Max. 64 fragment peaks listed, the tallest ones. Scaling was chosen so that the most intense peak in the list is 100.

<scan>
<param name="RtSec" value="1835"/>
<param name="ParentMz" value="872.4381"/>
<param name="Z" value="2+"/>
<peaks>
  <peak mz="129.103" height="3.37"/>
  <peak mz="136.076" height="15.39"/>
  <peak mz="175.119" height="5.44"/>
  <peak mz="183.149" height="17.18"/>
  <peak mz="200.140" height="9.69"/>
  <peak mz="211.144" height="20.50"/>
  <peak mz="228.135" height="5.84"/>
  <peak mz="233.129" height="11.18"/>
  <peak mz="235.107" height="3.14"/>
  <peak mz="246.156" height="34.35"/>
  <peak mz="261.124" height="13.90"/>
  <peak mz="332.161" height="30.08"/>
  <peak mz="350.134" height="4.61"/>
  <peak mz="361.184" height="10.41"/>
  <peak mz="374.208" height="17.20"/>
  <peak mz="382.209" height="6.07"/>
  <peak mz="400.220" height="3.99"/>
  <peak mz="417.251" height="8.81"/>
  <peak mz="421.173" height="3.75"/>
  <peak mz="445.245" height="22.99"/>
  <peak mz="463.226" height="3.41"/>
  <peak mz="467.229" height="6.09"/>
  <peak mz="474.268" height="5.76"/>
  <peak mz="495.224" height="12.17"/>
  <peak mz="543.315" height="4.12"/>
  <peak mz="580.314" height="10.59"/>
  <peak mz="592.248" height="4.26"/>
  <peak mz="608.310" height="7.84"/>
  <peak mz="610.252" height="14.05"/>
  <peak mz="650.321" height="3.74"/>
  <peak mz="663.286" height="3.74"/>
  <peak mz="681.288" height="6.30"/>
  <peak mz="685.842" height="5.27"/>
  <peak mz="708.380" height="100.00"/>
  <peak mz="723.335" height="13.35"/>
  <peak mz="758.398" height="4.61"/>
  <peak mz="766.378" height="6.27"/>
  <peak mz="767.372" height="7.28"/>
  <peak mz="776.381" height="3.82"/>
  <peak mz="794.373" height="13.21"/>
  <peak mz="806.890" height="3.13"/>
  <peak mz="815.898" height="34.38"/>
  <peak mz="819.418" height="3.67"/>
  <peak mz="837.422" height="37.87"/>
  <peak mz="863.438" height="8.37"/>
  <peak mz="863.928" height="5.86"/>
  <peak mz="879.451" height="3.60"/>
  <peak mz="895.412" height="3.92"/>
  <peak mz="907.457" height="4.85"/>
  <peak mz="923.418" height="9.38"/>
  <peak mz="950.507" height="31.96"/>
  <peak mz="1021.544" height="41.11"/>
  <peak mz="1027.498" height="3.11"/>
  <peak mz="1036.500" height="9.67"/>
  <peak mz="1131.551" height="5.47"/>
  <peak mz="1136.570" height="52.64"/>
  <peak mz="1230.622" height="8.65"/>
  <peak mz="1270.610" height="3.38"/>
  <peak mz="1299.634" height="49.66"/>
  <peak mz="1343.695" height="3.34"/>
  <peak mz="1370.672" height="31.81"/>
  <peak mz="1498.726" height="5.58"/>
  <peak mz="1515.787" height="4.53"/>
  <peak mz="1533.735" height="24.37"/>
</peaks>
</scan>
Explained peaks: [(175.119, "y1+"), (246.156, "y2+"), (361.184, "y3+"), (474.268, "y4+"), (708.380, "y6+"), (837.422, "y7+"), (950.507, "y8+"), (1021.544, "y9+"), (1136.570, "y10+"), (1299.634, "y11+"), (650.321, "y11++"), (1370.672, "y12+"), (685.842, "y12++"), (1533.735, "y13+"), (767.372, "y13++"), (815.898, "y14++"), (211.144, "b2+"), (374.208, "b3+"), (445.245, "b4+"), (608.310, "b5+"), (723.335, "b6+"), (794.373, "b7+"), (907.457, "b8+"), (1036.500, "b9+"), (1270.610, "b11+"), (1498.726, "b13+"), (819.418, "y7-H2O+"), (806.890, "y14-H2O++"), (776.381, "b14-H2O++"), (183.149, "a2+"), (417.251, "a4+"), (580.314, "a5+"), (766.378, "a7+"), (863.438, "precursor-H2O++"), (863.928, "precursor-NH3++"), (233.129, "int(PY-CO)"), (235.107, "int(YA)"), (261.124, "int(PY)"), (332.161, "int(PYA)"), (350.134, "int(AYD)"), (421.173, "int(AYDA)"), (495.224, "int(PYAY)"), (610.252, "int(PYAYD)"), (681.288, "int(PYAYDA)"), (136.076, "Y immonium")]
Hits:
  LPYAYDALEPHIDAR, 0.99
Modifications: none | Molecular formula: C80H118N20O24 | Calculated monoisotopic mass: 1742.8628 Da | Intensity explained: 89% | Cleavages seen: 13 of 14 | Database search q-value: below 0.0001 | Organism: Cellulophaga lytica | Residues the ladder does not order: P10-H11

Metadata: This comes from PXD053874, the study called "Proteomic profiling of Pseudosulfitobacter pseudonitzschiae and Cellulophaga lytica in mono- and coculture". Species in the dataset: Cellulophaga lytica and Pseudosulfitobacter pseudonitzschiae. Cells harvested from RMAR agar plates, lysed in SDS/DTT buffer by sonication, digested using protein aggregation capture on microparticles; nano-LC (nLC1000) Orbitrap Exploris 480 data-dependent MS/MS, label-free quantification with MaxQuant. Recorded for this sample: material: cells from agar colonies; medium: RMAR agar (1.2% agar). The proteins were cleaved with trypsin. Fragmentation was carried out by HCD, with Orbitrap Exploris 480 as the instrument.